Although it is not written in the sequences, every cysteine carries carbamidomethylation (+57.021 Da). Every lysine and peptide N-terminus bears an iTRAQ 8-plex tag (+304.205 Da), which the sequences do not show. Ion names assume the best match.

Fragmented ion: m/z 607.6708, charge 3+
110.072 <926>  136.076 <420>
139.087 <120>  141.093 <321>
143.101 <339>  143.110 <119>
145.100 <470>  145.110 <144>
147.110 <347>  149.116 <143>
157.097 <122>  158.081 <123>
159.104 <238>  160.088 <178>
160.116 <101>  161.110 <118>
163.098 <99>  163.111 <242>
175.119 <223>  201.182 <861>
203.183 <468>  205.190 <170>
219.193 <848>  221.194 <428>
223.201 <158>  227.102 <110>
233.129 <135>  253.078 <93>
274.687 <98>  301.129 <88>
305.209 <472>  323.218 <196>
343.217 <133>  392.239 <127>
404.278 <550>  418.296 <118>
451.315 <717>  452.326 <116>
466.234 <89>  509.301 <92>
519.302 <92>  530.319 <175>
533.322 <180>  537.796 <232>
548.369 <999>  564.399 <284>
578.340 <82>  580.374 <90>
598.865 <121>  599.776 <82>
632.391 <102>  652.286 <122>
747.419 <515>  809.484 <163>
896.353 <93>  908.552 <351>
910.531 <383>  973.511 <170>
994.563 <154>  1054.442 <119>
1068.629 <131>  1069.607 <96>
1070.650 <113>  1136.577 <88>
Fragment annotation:
imm H	110.072
imm Y	136.076
y2(2+)	274.687
y3(2+)	343.217
b1	404.278
y1	451.315
b2	533.322
y6(2+)	537.796
y2	548.369
b3	632.391
b4	747.419
b6	973.511
b7	1136.577
Top hit: VEVDPEYHPK
Probability correct: 99%
Also possible: none found
Mods: only the fixed ones
Precursor mass error: -1.3 ppm
Backbone bonds with an ion: 8 of 9
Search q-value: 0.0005
From protein: Vigilin (C7M84_016642, A0A3R7PAP7)
Protein positions: 1061-1070
Residues the ladder does not order: P5-E6

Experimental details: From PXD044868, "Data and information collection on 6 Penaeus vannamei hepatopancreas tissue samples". Source organism: Penaeus vannamei. Digestion protease: trypsin. The experiment used Q Exactive HF as its mass spectrometer.